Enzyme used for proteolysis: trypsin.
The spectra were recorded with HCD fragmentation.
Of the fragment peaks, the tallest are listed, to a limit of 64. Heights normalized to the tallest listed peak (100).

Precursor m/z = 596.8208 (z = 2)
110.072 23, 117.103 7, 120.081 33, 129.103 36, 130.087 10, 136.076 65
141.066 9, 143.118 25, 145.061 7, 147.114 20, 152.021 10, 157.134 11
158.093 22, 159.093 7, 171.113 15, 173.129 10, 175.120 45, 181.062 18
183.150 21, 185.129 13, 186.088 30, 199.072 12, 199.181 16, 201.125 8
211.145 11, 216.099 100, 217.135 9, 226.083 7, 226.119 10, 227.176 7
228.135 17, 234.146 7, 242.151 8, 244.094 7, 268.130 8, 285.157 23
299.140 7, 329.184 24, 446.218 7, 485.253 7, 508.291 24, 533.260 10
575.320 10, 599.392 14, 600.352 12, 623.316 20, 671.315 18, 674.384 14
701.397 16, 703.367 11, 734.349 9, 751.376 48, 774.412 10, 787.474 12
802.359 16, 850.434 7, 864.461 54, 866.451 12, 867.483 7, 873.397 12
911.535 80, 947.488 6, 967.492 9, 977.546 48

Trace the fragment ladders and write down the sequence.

Precursor at m/z 596.8208 and 2+, hence neutral mass 1191.627 Da.

y ladder, read from the C-terminal end, beginning with water plus a proton (19.018):
y1 175.120: +156.102 = R
y(n) 508.291: +333.171 = unidentified residues
y(n) 623.316: +115.025 = D
y(n) 751.376: +128.060 = Q
y(n) 864.461: +113.085 = L/I
y(n) 977.546: +113.085 = L/I
From the last y ion up to MH+: 215.09 = a gap that may be N + T, or Q + S (this step gives no order)

Stepping through the b ions from the N-terminus, beginning from a proton (1.007):
b2 216.099: +215.092 = a gap that may be N + T, or Q + S (this step gives no order)
b3 329.184: +113.085 = L/I
b(n) 947.488: +618.304 = unidentified residues
From: last b ion; to: whole peptide (MH+ - H2O); difference: 227.14 = a gap that may be A + R, or L/I + N, or Q + V (this step gives no order)

Between the cleavages of b 947.488 and y 508.291, by the precursor mass: 262.14 = a gap that may be V + Y (this step gives no order)
Between the cleavages of b 947.488 and y 175.120, by the precursor mass: 71.03 = A

The steps fix [gap 215.092]LLQD[gap 262.14]AR, where a mass stands for residues that they leave open. L stands for leucine or isoleucine, which have the same mass.

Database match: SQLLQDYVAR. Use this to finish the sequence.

215.092 Da is SQ, whose residues add up to 215.091.
262.14 Da is YV, whose residues add up to 262.132.
Calculated mass 1191.625 Da; observed 1191.627 Da.

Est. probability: 0.99
Ion assignments: [(136.076, "immonium Y"), (158.093, "y1-NH3"), (175.120, "y1"), (199.072, "b2-NH3"), (216.099, "b2"), (329.184, "b3"), (508.291, "y4"), (623.316, "y5"), (734.349, "y6-NH3"), (751.376, "y6"), (864.461, "y7"), (947.488, "b8"), (977.546, "y8")]